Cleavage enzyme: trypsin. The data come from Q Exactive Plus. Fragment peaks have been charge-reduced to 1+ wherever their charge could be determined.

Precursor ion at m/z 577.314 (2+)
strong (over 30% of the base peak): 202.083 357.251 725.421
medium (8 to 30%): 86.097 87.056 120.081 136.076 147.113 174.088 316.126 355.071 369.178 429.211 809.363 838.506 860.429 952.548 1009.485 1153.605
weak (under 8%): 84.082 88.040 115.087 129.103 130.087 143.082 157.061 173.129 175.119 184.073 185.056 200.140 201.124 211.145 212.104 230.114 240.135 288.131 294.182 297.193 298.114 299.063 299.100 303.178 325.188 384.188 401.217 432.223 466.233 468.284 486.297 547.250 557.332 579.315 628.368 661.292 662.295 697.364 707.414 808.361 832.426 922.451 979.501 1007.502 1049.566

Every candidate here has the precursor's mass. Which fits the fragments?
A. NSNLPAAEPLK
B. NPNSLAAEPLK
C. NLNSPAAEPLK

The peptide is NSNLPAAEPLK (A).

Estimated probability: 99%
Ions assigned: y1+ 147.11, y3+ 357.25, y4+ 486.30, y5+ 557.33, y6+ 628.37, y7+ 725.42, y8+ 838.51, y9+ 952.55, b2+ 202.08, b3+ 316.13, b4+ 429.21, y1-H2O+ 129.10, y1-NH3+ 130.09, y4-H2O+ 468.28, y7-H2O+ 707.41, b2-H2O+ 184.07, b2-NH3+ 185.06, b3-H2O+ 298.11, b3-NH3+ 299.10, a1+ 87.06, a2+ 174.09, a3+ 288.13, a4+ 401.22, AA-CO internal 115.09, AA internal 143.08, LP internal 211.15, PAA internal 240.14, NLP internal 325.19, PAAE internal 369.18, PAAEP internal 466.23, PAAEPL internal 579.32, immonium K-NH3 84.08, immonium L/I 86.10